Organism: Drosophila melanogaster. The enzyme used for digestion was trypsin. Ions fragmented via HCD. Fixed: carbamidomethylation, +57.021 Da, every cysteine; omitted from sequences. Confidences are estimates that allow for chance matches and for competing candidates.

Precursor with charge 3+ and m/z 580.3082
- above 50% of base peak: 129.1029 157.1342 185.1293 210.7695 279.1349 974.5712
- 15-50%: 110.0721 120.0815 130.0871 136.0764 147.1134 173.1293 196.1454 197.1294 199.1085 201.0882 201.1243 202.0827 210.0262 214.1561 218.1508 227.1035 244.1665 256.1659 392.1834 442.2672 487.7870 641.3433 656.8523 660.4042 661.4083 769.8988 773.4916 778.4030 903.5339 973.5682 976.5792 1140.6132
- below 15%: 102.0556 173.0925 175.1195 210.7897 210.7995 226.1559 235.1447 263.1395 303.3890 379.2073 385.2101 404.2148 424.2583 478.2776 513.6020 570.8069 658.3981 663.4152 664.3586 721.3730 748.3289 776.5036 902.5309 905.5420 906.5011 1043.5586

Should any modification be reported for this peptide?
No modification to report.

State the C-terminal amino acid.
Arginine, written R.

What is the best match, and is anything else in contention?
ISPETAPHKHYVGFR (prob. 99%)

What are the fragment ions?
102.0556 (imm. E); 110.0721 (imm. H); 120.0815 (imm. F); 136.0764 (imm. Y); 173.1293 (a2); 175.1195 (y1); 201.1243 (b2); 379.2073 (y3); 478.2776 (y4); 513.6020 (y13^3); 570.8069 (y9^2); 641.3433 (y5); 656.8523 (y11^2); 721.3730 (y12^2); 769.8988 (y13^2); 778.4030 (y6); 906.5011 (y7); 1043.5586 (y8); 1140.6132 (y9)